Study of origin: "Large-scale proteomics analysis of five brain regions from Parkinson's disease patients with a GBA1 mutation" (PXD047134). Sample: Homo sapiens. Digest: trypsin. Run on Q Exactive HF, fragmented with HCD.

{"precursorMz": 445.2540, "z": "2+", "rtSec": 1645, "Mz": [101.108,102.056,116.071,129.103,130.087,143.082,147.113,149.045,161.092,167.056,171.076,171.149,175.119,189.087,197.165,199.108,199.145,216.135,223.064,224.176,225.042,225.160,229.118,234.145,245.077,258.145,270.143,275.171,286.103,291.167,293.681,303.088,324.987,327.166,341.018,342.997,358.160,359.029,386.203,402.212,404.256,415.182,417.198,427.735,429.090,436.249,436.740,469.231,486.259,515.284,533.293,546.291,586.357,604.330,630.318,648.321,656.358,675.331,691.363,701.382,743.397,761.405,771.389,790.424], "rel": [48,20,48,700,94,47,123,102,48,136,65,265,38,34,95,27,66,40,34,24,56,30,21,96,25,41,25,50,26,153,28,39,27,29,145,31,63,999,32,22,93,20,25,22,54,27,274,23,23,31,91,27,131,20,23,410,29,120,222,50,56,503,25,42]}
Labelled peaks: a_1 at 101.108 | imm. E at 102.056 | y_1-H2O at 129.103 | y_1-NH3 at 130.087 | y_1 at 147.113 | y_2-H2O at 216.135 | b_2-H2O at 224.176 | b_2-NH3 at 225.160 | y_2 at 234.145 | y_5-H2O++ at 258.145 | y_3 at 291.167 | int. LDE at 358.160 | int. DELG at 415.182 | precursor-H2O++ at 436.249 | precursor-NH3++ at 436.740 | b_4-NH3 at 469.231 | b_4 at 486.259 | y_5-H2O at 515.284 | y_5 at 533.293 | y_6-H2O at 630.318 | y_6 at 648.321 | b_6 at 656.358 | b_7 at 743.397 | y_7 at 761.405
What it could be: {"KLDELGSK": "99%"}
Calculated mass: 888.4916 Da
Error: +2.0 ppm
Share of listed intensity explained: 46%
Cleavages seen: 7 of 7
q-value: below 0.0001
Organism: Homo sapiens
Neutral mass: 888.493 Da
Residues the ladder does not order: none